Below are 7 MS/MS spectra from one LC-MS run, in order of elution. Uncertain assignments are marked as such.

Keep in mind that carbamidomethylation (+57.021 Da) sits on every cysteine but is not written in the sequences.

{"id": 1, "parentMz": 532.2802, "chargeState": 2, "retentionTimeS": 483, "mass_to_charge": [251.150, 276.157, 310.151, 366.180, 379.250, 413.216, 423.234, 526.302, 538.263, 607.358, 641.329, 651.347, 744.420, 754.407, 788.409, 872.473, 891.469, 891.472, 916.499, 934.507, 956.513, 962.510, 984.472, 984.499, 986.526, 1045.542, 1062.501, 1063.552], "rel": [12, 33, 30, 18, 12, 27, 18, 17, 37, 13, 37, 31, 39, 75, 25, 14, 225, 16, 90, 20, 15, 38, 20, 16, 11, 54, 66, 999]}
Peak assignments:
276.157	y2 +KE
413.216	y3 +H
526.302	y4 +I
641.329	y5 +D
754.407	y6 +I
891.469	y7 +H
962.510	y8 +A
310.151	b3 +TAH
423.234	b4 +I
538.263	b5 +D
651.347	b6 +I
788.409	b7 +H
916.499	b8 +K
1063.552	prec
366.180	HID internal
Rank 1: TAHIDIHKE 99%
Mass error: +0.0 ppm
Backbone bonds with an ion: 8 of 8
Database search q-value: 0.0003

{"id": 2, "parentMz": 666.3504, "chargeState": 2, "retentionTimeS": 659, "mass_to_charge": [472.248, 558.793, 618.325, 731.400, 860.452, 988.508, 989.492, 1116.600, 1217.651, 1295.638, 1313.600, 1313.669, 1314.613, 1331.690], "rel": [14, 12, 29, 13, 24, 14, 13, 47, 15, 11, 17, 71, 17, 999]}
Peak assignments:
618.325	y5
731.400	y6 +I
860.452	y7 +E
988.508	y8 +Q
1116.600	y9 +K
558.793	y9^2
1217.651	y10 +T
472.248	b4
1331.690	prec
Rank 1: NTKQEISEINR 90%
Mass error: +1.6 ppm
Backbone bonds with an ion: 6 of 10
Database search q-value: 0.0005

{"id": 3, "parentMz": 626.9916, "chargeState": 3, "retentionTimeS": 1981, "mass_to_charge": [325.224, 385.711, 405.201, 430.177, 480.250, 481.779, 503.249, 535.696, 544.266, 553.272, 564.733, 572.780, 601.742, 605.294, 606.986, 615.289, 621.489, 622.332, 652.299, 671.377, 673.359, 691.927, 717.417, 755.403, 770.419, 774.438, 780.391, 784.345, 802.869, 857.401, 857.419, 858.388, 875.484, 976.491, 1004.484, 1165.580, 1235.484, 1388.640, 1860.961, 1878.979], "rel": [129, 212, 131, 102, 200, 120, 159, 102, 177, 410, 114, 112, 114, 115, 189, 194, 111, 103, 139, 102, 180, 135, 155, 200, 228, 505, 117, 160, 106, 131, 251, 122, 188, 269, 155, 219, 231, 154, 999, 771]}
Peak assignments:
717.417	y6
774.438	y7 +G
875.484	y8 +T
325.224	b3 +KPV
857.419	b8
1004.484	b9 +F
553.272	b10^2 +T
544.266	b10-H2O^2
572.780	b11-H2O^2
976.491	a9
Rank 1: KPVVCSEGFTGETVIQK 90%
Mass error: -1.5 ppm
Backbone bonds with an ion: 5 of 16
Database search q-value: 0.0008

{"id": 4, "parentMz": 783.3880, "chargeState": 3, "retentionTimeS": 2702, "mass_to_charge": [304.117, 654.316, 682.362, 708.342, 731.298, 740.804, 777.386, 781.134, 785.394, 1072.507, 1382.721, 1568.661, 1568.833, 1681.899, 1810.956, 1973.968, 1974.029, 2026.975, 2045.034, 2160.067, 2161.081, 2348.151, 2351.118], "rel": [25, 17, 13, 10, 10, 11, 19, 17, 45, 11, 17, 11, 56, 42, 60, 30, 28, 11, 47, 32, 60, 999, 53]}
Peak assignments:
1382.721	y11
1568.833	y13 +SV
1681.899	y14 +L
1810.956	y15 +E
1974.029	y16 +Y
2045.034	y17 +A
2160.067	y18 +D
304.117	b3 +STD
654.316	b12^2
2026.975	b18
777.386	prec-H2O^3
2348.151	prec
2161.081	y18 iso1
Rank 1: STDAYELSVANRLYGEKEFR 90%
Mass error: -1.0 ppm
Backbone bonds with an ion: 9 of 19
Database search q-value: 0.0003

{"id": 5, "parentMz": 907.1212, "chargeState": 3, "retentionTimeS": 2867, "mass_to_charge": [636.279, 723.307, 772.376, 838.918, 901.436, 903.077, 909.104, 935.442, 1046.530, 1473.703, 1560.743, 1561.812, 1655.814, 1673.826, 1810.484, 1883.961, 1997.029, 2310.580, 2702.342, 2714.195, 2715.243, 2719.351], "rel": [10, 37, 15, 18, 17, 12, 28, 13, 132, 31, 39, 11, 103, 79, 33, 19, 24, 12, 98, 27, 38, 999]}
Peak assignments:
636.279	y5
723.307	y6 +S
1046.530	y9 +PLL
1473.703	b13
1560.743	b14 +S
1673.826	b15 +L
1883.961	b17 +PL
1997.029	b18 +L
1655.814	b15-H2O
901.436	prec-NH3^3
2719.351	prec
Rank 1: YTNANTPDRLQQASLPLLSNTNCK 90%
Mass error: +0.8 ppm
Backbone bonds with an ion: 6 of 23
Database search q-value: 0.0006

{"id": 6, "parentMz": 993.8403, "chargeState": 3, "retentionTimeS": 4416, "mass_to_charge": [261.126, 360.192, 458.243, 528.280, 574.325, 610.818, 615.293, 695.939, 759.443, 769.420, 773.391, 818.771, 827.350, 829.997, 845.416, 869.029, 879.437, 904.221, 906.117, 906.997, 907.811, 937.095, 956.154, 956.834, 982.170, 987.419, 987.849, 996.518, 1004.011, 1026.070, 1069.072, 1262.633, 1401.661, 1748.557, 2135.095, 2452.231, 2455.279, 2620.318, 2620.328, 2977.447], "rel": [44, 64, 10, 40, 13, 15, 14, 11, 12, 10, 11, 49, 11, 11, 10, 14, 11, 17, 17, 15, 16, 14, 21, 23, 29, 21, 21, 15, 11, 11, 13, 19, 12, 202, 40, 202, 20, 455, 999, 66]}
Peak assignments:
2135.095	y19
2452.231	y22 +PGY
2620.328	y24 +PA
956.154	y26^3 +FV
261.126	b2 +[Acetyl]-AF
360.192	b3 +V
528.280	b5 +PA
845.416	b8 +PGY
Rank 1: [Acetyl]-AFVPAPGYQPTYNPTLPYHNPIPGGLR 60%

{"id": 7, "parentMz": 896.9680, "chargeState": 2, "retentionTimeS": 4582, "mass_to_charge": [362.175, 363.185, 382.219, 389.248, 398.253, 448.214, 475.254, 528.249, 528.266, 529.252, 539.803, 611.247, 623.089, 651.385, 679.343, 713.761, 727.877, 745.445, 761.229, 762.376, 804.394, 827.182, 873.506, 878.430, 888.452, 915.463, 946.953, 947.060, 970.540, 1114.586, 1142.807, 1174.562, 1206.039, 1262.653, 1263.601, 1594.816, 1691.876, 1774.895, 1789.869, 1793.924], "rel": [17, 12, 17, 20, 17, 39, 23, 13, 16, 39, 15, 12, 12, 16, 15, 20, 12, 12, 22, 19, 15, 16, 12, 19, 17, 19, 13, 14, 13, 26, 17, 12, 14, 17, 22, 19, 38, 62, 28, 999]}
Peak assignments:
389.248	y3 +ITR
651.385	y5 +YV
970.540	y8 +AFT
1114.586	y10 +GS
1594.816	y14
1691.876	y15 +P
362.175	b3 +TPY
475.254	b4 +L
679.343	b6 +GF
888.452	prec-NH3^2
Rank 1: TPYLGFGSAFTYVITR 90%
Mass error: +1.0 ppm
Backbone bonds with an ion: 8 of 15
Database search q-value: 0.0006

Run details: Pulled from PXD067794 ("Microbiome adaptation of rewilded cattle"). Organism of origin: Bos taurus. Conditions of this sample: material: feces; setting: rewilded free-ranging herd, forest and coastal foraging; extract: microbial cell protein, in-gel tryptic digest. Protease for the digest: trypsin. Tandem mass spectra were obtained on timsTOF Pro.